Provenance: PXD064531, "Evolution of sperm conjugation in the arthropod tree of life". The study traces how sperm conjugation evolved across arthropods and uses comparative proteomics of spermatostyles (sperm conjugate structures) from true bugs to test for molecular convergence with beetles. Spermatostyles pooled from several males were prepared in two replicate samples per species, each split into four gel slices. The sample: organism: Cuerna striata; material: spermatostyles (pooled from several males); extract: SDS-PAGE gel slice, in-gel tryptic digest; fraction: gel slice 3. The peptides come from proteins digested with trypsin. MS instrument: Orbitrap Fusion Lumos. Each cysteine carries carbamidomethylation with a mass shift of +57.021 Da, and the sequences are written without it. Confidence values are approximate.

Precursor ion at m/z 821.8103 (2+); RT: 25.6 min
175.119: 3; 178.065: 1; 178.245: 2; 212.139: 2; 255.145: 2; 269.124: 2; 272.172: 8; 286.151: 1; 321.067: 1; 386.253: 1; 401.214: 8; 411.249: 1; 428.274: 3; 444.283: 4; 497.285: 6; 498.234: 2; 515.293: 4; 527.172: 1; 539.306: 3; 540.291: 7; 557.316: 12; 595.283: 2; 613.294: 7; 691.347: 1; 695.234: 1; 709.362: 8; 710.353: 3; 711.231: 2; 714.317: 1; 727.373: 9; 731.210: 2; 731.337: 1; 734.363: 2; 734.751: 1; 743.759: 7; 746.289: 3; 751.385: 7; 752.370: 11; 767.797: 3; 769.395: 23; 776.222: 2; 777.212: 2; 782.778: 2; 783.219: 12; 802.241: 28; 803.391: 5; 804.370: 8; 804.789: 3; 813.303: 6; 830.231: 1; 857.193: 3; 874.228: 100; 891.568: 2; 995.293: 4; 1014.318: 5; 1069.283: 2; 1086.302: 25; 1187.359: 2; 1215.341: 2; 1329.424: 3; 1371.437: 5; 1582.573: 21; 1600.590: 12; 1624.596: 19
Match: CCQCGADPDERPR + a sodium ion in place of a proton (+21.982 Da) (site open)
Conf.: fairly confident, 90%
Precursor neutral mass: 1641.606 Da
Annotated peaks: 175.119 y1, 272.172 y2, 428.274 y3, 557.316 y4, 769.395 y6, 321.067 b2, 874.228 b7, 1086.302 b9, 1215.341 b10, 1371.437 b11, 734.751 b12^2, 255.145 y2-NH3, 411.249 y3-NH3, 539.306 y4-H2O, 540.291 y4-NH3, 751.385 y6-H2O, 752.370 y6-NH3, 857.193 b7-NH3, 1069.283 b9-NH3, 1187.359 a10, 813.303 precursor-NH3^2, 286.151 int(ER), 498.234 int(PDER), 595.283 int(PDERP)